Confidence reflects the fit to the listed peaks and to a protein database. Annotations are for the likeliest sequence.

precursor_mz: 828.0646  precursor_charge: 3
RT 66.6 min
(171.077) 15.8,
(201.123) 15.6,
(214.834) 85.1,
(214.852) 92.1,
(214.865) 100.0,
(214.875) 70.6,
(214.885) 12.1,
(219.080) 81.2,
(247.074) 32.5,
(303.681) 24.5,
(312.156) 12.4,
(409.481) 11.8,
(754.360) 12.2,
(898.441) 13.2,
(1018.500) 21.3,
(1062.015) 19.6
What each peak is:
219.080  a2
247.074  b2
1018.500  y18²⁺
1062.015  y19²⁺
Candidates:
- DMLSELSTVMNEQITGRDDLSK, about even, 60%
Neutral mass: 2481.172 Da

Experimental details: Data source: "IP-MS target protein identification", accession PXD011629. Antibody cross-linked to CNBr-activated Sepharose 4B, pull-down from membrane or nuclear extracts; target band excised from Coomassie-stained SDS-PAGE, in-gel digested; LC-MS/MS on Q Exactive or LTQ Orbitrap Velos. Conditions of this sample: material: SDS-PAGE gel band of immunoprecipitate; treatment: immunoprecipitation with monoclonal antibody; extract: antibody pull-down, in-gel digest. Digest: trypsin. Note that fragmentation was by HCD.